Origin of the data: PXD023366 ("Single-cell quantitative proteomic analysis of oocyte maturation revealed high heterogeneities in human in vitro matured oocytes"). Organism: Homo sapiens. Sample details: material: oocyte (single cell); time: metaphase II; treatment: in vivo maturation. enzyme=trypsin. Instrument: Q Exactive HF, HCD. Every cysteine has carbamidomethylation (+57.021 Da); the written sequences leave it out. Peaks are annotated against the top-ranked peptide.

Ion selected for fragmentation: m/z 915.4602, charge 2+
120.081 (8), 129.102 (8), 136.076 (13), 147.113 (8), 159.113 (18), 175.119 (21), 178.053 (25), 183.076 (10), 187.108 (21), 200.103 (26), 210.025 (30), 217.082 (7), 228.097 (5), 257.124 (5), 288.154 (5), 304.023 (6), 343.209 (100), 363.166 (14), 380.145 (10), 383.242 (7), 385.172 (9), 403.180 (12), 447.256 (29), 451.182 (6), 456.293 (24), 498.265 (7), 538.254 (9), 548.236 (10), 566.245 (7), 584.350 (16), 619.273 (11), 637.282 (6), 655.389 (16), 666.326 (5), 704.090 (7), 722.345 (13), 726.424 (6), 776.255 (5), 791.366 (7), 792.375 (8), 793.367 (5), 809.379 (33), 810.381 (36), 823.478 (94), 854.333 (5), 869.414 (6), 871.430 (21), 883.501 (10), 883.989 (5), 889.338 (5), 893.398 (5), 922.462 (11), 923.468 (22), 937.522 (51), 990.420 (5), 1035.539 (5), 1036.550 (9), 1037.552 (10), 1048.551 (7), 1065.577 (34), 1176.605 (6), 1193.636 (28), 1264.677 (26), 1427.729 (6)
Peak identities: 136.08 -> immonium Y, 159.11 -> a2, 175.12 -> y1, 187.11 -> b2, 200.10 -> int. AQ, 217.08 -> int. TD, 257.12 -> int. QQ, 288.15 -> b3, 343.21 -> y3, 363.17 -> int. YAQ, 380.15 -> int. TDY, 385.17 -> b4-H2O, 403.18 -> b4, 451.18 -> int. TDYA, 456.29 -> y4, 538.25 -> a5, 548.24 -> b5-H2O, 566.25 -> b5, 584.35 -> y5, 619.27 -> b6-H2O, 637.28 -> b6, 655.39 -> y6, 726.42 -> y7, 823.48 -> y8, 893.40 -> b8, 937.52 -> y9, 990.42 -> b9-NH3, 1048.55 -> y10-NH3, 1065.58 -> y10, 1176.61 -> y11-NH3, 1193.64 -> y11, 1264.68 -> y12, 1427.73 -> y13
Candidates: {"SVTDYAQQNPAAQIPAR": "99%"}
Mass error: -0.5 ppm
Share of listed intensity explained: 63%
Backbone bonds with an ion: 14 of 16
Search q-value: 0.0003
From protein: Isoform 6 of Unconventional myosin-VI (MYO6, Q9UM54-6)
Position in protein: 1142-1158
Taxon: Homo sapiens
Order not fixed by the main ion series: S1-V2, P15-A16